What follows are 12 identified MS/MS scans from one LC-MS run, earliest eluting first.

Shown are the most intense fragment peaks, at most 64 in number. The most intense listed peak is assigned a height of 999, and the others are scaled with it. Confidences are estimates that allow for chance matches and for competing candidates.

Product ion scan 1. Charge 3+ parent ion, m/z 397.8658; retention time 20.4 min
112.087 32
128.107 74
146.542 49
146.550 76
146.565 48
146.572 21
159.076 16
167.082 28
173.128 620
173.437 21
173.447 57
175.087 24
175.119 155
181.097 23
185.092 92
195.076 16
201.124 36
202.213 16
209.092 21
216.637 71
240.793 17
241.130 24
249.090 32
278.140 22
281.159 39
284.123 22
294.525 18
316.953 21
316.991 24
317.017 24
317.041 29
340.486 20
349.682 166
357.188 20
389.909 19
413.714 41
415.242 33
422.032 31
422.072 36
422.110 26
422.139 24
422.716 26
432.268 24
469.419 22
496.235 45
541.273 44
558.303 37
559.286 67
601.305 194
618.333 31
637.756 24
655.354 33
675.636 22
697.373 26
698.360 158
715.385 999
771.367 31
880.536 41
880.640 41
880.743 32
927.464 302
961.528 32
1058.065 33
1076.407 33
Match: SIM(+15.99)EPGETRR (prob. 99%)
Calculated mass: 1190.5714 Da
Explained intensity: 68%
Precursor neutral mass: 1190.576 Da
Stretches of unproven order: S1-I2, T8-R9
Peak annotations: immonium R-NH3 at 112.087, a2 at 173.128, y1 at 175.119, b2 at 201.124, y3++ at 216.637, y4++ at 281.159, int. EPG at 284.123, y6-NH3++ at 349.682, y7-H2O++ at 413.714, y3-NH3 at 415.242, y7++ at 422.716, y3 at 432.268, y8++ at 496.235, int. PGETR at 541.273, y5-NH3 at 601.305, y5 at 618.333, y6-H2O at 697.373, y6-NH3 at 698.360, y6 at 715.385, y8-CH4SO at 927.464

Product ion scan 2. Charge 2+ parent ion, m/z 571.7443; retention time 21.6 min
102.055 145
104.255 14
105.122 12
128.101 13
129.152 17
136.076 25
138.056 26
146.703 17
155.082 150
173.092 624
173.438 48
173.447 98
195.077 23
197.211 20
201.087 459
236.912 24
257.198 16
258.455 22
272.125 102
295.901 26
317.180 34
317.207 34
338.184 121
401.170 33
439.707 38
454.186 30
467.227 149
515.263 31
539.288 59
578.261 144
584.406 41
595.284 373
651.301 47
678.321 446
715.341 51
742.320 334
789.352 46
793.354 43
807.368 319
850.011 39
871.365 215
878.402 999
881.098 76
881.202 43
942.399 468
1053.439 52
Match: AEAEM(+15.99)QERY (prob. 99%)
Calculated mass: 1141.4710 Da
Explained intensity: 81%
Precursor neutral mass: 1141.474 Da
Stretches of unproven order: A1-E2, R8-Y9
Peak annotations: immonium E at 102.055, immonium Y at 136.076, a2 at 173.092, b2 at 201.087, b3 at 272.125, y2 at 338.184, b4 at 401.170, y3 at 467.227, y4-NH3 at 578.261, y4 at 595.284, y5-CH4SO at 678.321, y5 at 742.320, y6-CH4SO at 807.368, y6 at 871.365, y7-CH4SO at 878.402, y7 at 942.399, y8-H2O at 1053.439

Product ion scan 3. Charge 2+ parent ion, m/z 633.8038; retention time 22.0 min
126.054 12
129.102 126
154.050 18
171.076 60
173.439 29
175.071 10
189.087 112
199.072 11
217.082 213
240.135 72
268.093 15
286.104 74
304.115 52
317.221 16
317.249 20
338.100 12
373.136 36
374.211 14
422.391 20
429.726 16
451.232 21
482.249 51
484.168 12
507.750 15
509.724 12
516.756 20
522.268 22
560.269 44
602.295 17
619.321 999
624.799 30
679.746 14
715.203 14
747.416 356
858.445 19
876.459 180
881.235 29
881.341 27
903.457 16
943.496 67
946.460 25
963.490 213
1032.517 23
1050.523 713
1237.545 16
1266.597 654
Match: SESSEKPAREF (prob. 99%)
Calculated mass: 1265.5888 Da
Explained intensity: 85%
Precursor neutral mass: 1265.593 Da
Stretches of unproven order: S1-E2, R9-F11
Peak annotations: int. SS at 175.071, a2 at 189.087, b2-H2O at 199.072, b2 at 217.082, b3-H2O at 286.104, b3 at 304.115, b4-H2O at 373.136, y6++ at 374.211, y7-H2O++ at 429.726, y3 at 451.232, y8++ at 482.249, y9-H2O++ at 516.756, y4 at 522.268, y5-NH3 at 602.295, y5 at 619.321, p-H2O++ at 624.799, y6 at 747.416, y7-H2O at 858.445, y7 at 876.459, y8-NH3 at 946.460, y8 at 963.490, y9-H2O at 1032.517, y9 at 1050.523, p at 1266.597

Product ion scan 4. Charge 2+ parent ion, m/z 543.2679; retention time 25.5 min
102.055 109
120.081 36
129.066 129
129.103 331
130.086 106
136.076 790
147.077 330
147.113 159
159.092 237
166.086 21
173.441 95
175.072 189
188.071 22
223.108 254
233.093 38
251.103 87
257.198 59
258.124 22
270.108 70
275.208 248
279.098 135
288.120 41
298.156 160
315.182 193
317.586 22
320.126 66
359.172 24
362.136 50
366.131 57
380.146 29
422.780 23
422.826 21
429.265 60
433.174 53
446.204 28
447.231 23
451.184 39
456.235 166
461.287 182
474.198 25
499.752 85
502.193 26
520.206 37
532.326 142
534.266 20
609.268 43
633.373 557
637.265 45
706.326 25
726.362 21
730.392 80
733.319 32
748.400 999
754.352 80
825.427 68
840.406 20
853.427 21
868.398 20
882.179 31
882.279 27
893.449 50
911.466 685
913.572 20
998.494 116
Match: SSYDTAWKK (prob. 99%)
Calculated mass: 1084.5189 Da
Explained intensity: 84%
Precursor neutral mass: 1084.521 Da
Stretches of unproven order: none
Peak annotations: y1-H2O at 129.103, y1-NH3 at 130.086, immonium Y at 136.076, a2 at 147.077, y1 at 147.113, immonium W at 159.092, b2 at 175.072, int. SY-CO at 223.108, int. SY-H2O at 233.093, int. SY at 251.103, y2-H2O at 257.198, int. AW at 258.124, int. DTA-H2O at 270.108, y2 at 275.208, int. YD at 279.098, int. DTA at 288.120, int. WK at 315.182, b3-H2O at 320.126, int. TAW at 359.172, int. YDT-H2O at 362.136, int. SYD at 366.131, int. YDT at 380.146, y7-H2O++ at 447.231, int. YDTA at 451.184, y7++ at 456.235, y3 at 461.287, int. DTAW at 474.198, y8++ at 499.752, y4 at 532.326, p-H2O++ at 534.266, y5 at 633.373, y6-H2O at 730.392, y6 at 748.400, y7-H2O at 893.449, y7 at 911.466, y8 at 998.494

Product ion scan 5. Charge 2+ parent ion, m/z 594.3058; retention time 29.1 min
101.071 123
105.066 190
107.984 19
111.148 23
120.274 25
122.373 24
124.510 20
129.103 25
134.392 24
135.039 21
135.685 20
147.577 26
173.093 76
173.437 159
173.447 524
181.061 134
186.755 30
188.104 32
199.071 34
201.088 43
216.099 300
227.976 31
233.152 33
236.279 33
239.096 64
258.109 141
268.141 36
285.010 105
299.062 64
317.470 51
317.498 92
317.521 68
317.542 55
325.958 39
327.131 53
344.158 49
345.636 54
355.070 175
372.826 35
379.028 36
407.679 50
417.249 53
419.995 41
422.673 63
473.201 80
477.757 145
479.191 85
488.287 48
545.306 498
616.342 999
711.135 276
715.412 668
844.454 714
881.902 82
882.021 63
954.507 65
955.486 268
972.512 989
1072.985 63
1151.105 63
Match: SQQEVAGARLE (prob. 99%)
Calculated mass: 1186.5942 Da
Explained intensity: 63%
Precursor neutral mass: 1186.597 Da
Stretches of unproven order: S1-Q2, R9-E11
Peak annotations: immonium Q at 101.071, a2 at 188.104, b2-NH3 at 199.071, b2 at 216.099, int. QE at 258.109, b3-NH3 at 327.131, b3 at 344.158, y3 at 417.249, b4 at 473.201, y9-H2O++ at 477.757, y4 at 488.287, y5 at 545.306, y6 at 616.342, y7 at 715.412, y8 at 844.454, y9-H2O at 954.507, y9-NH3 at 955.486, y9 at 972.512

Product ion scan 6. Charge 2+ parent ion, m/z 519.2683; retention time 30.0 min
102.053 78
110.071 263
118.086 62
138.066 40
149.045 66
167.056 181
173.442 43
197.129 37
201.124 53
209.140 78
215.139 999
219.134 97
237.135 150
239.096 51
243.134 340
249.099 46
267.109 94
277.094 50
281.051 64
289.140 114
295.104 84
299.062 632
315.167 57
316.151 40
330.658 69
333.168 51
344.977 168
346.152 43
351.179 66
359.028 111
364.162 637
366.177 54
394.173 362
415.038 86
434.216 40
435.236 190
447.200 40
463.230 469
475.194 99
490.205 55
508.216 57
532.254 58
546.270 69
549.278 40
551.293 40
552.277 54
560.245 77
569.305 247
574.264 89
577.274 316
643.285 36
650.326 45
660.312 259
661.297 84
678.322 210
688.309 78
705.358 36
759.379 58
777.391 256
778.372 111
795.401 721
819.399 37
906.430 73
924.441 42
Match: IEPEHVNTV (prob. 99%)
Calculated mass: 1036.5189 Da
Explained intensity: 57%
Precursor neutral mass: 1036.522 Da
Stretches of unproven order: P3-E4, H5-V6
Peak annotations: immonium H at 110.071, y1 at 118.086, y2-H2O at 201.124, a2 at 215.139, y2 at 219.134, b2 at 243.134, y3-H2O at 315.167, y3-NH3 at 316.151, int. PEH-H2O at 346.152, int. HVN at 351.179, int. PEH at 364.162, int. EHV at 366.177, int. PEHV at 463.230, y5-H2O at 551.293, y5-NH3 at 552.277, y5 at 569.305, int. PEHVN at 577.274, int. PEHVNT at 678.322, b6 at 705.358, y7-H2O at 777.391, y7-NH3 at 778.372, y7 at 795.401, b7 at 819.399, y8-H2O at 906.430, y8 at 924.441

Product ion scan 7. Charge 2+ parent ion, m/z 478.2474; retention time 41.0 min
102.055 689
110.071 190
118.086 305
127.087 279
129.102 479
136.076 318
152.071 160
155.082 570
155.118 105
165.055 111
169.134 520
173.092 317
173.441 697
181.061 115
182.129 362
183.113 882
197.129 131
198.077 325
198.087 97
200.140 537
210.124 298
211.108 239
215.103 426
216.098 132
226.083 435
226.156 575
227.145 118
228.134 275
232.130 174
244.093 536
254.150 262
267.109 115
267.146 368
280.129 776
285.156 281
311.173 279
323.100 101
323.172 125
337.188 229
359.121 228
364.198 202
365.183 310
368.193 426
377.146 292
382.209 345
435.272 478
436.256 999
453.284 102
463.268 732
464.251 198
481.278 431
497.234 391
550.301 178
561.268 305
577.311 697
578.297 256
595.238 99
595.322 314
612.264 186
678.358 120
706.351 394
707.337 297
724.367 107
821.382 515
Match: QVGPVNENV (prob. 99%)
Calculated mass: 954.4771 Da
Explained intensity: 44%
Precursor neutral mass: 954.480 Da
Stretches of unproven order: Q1-V2
Peak annotations: immonium E at 102.055, y1 at 118.086, a2 at 200.140, b2-H2O at 210.124, b2-NH3 at 211.108, y2-NH3 at 215.103, b2 at 228.134, y2 at 232.130, int. VGP at 254.150, b3-H2O at 267.146, b3 at 285.156, int. PVN at 311.173, b4-H2O at 364.198, b4-NH3 at 365.183, int. GPVN at 368.193, b4 at 382.209, a5 at 453.284, b5-H2O at 463.268, b5-NH3 at 464.251, b5 at 481.278, b6-H2O at 577.311, b6-NH3 at 578.297, b6 at 595.322, b7-H2O at 706.351, b7-NH3 at 707.337, b7 at 724.367, b8-NH3 at 821.382

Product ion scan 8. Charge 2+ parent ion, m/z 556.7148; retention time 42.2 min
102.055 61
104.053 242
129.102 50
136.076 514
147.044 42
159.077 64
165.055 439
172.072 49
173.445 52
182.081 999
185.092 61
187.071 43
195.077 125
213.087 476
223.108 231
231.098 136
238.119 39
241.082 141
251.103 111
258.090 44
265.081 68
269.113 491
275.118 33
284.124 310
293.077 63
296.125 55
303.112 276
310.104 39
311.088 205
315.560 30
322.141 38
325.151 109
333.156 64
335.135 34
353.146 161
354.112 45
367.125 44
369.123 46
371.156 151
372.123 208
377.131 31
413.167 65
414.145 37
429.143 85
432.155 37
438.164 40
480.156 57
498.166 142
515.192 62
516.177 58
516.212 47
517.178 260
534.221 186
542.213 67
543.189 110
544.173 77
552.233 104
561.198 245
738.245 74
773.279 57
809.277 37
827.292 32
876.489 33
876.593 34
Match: EEMGNPDASY (prob. 90%)
Calculated mass: 1111.4128 Da
Explained intensity: 63%
Precursor neutral mass: 1111.415 Da
Stretches of unproven order: E1-N5, P6-D7
Peak annotations: a1 at 102.055, immonium M at 104.053, immonium Y at 136.076, int. AS at 159.077, int. GN at 172.072, y1 at 182.081, int. PD-CO at 185.092, int. DA at 187.071, int. PD at 213.087, a2 at 231.098, b2-H2O at 241.082, y2-H2O at 251.103, y2 at 269.113, int. PDA at 284.124, int. MGN at 303.112, y3-H2O at 322.141, int. PDAS at 371.156, b3-H2O at 372.123, b4-H2O at 429.143, int. EMGN at 432.155, y5-H2O at 534.221, b5-H2O at 543.189, b5-NH3 at 544.173, y5 at 552.233, b5 at 561.198, b7 at 773.279, b8-NH3 at 827.292

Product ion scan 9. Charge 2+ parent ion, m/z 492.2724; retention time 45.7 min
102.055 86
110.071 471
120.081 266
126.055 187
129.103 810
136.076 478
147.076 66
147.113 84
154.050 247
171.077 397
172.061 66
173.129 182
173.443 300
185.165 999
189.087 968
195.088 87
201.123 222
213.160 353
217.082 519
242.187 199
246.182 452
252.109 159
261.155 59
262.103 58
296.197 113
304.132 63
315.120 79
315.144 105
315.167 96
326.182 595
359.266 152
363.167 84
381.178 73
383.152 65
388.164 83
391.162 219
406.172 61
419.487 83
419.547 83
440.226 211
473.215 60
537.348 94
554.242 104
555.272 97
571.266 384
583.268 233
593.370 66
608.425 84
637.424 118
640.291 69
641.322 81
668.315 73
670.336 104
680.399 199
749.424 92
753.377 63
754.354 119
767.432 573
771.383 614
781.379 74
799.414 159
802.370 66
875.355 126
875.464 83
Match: IVTVMNHGL (prob. 99%)
Calculated mass: 982.5270 Da
Explained intensity: 31%
Precursor neutral mass: 982.530 Da
Stretches of unproven order: I1-V2, H7-L9
Peak annotations: immonium H at 110.071, a2 at 185.165, b2 at 213.160, b3-H2O at 296.197, y3 at 326.182, int. MNH at 383.152, y4 at 440.226, y5-NH3 at 554.242, y5 at 571.266, y6 at 670.336, y7-H2O at 753.377, y7-NH3 at 754.354, y7 at 771.383
Further peaks fit a co-eluting peptide: SESSSFLKV (2+), giving b2 at 217.082, y2 at 246.182, y3 at 359.266, y5 at 593.370, y6 at 680.399, y7 at 767.432

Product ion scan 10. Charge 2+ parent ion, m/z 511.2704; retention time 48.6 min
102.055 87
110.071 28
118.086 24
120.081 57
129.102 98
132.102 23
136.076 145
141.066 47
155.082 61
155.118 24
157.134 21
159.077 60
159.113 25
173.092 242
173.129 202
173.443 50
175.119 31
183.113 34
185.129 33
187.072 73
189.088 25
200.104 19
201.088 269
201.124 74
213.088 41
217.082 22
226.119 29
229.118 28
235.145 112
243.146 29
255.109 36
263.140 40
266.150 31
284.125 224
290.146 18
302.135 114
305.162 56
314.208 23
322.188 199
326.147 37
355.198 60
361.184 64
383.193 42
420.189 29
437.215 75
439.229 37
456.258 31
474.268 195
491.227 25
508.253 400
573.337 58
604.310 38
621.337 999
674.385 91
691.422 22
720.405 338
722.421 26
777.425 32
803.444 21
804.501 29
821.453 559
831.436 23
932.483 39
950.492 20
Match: AETVLADRF (prob. 99%)
Calculated mass: 1020.5240 Da
Explained intensity: 73%
Precursor neutral mass: 1020.526 Da
Stretches of unproven order: R8-F9
Peak annotations: immonium E at 102.055, immonium F at 120.081, int. LA-CO at 157.134, int. AD-CO at 159.077, a2 at 173.092, int. TV-CO at 173.129, int. TV-H2O at 183.113, int. LA at 185.129, int. AD at 187.072, b2 at 201.088, int. TV at 201.124, b3-H2O at 284.125, b3 at 302.135, y2-NH3 at 305.162, int. TVL at 314.208, y2 at 322.188, b4-H2O at 383.193, y3-NH3 at 420.189, y3 at 437.215, int. LADR at 456.258, y4-NH3 at 491.227, y4 at 508.253, y5-NH3 at 604.310, y5 at 621.337, y6 at 720.405, y7-H2O at 803.444, y7 at 821.453, y8-H2O at 932.483, y8 at 950.492

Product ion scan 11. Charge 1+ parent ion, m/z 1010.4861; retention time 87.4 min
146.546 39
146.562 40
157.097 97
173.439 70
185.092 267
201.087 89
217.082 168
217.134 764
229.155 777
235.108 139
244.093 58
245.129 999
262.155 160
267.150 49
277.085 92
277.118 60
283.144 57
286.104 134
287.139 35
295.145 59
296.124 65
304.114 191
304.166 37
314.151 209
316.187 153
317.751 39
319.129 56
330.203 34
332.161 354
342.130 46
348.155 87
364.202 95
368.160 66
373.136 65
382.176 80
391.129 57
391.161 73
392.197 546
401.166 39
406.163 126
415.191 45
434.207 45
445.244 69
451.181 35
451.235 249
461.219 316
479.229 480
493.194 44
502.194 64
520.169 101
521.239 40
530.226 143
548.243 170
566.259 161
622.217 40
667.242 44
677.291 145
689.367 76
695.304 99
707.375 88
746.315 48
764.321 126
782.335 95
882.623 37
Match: SESPFFSPI (prob. 99%)
Calculated mass: 1009.4757 Da
Explained intensity: 41%
Precursor neutral mass: 1009.479 Da
Stretches of unproven order: S1-E2, P8-I9
Peak annotations: b2 at 217.082, y2 at 229.155, b3 at 304.114, int. SPF-H2O at 314.151, y3 at 316.187, int. SPF at 332.161, int. FFS at 382.176, int. PFF at 392.197, b4 at 401.166, y4-H2O at 445.244, int. SPFF at 479.229, b5-H2O at 530.226, b6-H2O at 677.291, y6-H2O at 689.367, b6 at 695.304, y6 at 707.375, b7-H2O at 764.321, b7 at 782.335

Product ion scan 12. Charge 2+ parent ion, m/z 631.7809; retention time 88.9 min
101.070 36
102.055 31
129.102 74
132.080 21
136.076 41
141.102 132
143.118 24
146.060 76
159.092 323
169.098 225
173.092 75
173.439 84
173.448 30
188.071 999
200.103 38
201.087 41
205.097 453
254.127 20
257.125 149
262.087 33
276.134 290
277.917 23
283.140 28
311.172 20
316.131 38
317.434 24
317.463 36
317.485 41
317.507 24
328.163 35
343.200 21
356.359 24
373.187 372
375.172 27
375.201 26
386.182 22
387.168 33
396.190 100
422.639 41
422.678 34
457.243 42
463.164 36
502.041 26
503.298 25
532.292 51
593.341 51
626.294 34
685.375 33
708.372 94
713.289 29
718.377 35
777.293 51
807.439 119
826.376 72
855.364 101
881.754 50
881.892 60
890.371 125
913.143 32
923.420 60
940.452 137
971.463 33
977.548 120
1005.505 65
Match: AEWEM(+15.99)GGLPAW (prob. 99%)
Calculated mass: 1261.5438 Da
Explained intensity: 36%
Precursor neutral mass: 1261.547 Da
Stretches of unproven order: A1-E2, E4-G7
Peak annotations: immonium E at 102.055, immonium W at 159.092, a2 at 173.092, b2 at 201.087, y1 at 205.097, int. M(+15.99)GG at 262.087, y2 at 276.134, y3 at 373.187, int. M(+15.99)GGL at 375.172, b3 at 387.168, int. WEM(+15.99) at 463.164, b7-CH4SO at 713.289, b7 at 777.293, b8-CH4SO at 826.376, b8 at 890.371, b9-CH4SO at 923.420

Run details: The sample analysed here came from Homo sapiens. Was there a digestion step? No, the peptides were measured without protease treatment. These spectra were measured on Orbitrap Fusion.